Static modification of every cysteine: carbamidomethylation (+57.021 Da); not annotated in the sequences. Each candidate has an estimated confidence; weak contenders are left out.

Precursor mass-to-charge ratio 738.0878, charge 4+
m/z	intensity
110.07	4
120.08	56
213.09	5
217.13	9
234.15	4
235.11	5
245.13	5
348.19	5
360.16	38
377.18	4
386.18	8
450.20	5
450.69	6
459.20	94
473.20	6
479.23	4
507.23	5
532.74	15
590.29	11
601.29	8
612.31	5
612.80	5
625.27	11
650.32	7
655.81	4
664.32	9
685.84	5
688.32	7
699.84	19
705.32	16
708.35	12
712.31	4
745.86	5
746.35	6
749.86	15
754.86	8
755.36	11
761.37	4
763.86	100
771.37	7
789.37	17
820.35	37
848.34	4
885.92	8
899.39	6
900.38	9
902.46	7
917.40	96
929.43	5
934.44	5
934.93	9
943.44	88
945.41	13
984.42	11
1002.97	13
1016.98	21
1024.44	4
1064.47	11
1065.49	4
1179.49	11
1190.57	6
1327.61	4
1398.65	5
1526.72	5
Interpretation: RMGQAGSTISNSHAQPFDFPDDNQNSK (confidence 99%)
Modified residues: none
Monoisotopic mass: 2948.3107 Da
Mass error: +3.8 ppm
Matched intensity: 85%
Cleavages seen: 16 of 26
Source protein: Gap junction alpha-1 protein (GJA1, P17302)
Protein positions: 319-345
Organism: Homo sapiens
Observed mass: 2948.322 Da
Residues the ladder does not order: R1-G6, S10-S12, P16-F17, N23-Q24, S26-K27
Marked peaks:
H immonium: 110.07
F immonium: 120.08
internal PD: 213.09
internal PF-CO: 217.13
y2: 234.15
internal PF: 245.13
y3: 348.19
internal PFD: 360.16
b8-H2O^2: 386.18
y8-H2O^2: 450.20
y8-NH3^2: 450.69
y8^2: 459.20
internal PFDF: 507.23
y9^2: 532.74
y5: 590.29
b6: 601.29
b13^2: 664.32
b7: 688.32
b14^2: 699.84
y6: 705.32
y12^2: 712.31
b15-H2O^2: 754.86
b15-H2O^2+i: 755.36
a8: 761.37
b15^2: 763.86
b8-H2O: 771.37
b8: 789.37
y7: 820.35
b17^2: 885.92
y8-H2O: 899.39
y8-NH3: 900.38
b9: 902.46
y8: 917.40
b18-H2O^2: 934.44
b18-NH3^2: 934.93
b18^2: 943.44
b19^2: 1016.98
y18^2: 1024.44
y9: 1064.47
b20^2: 1065.49
y10: 1179.49
b12: 1190.57
b13: 1327.61
b14: 1398.65
b15: 1526.72

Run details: This sample is of Homo sapiens origin. These are HCD spectra.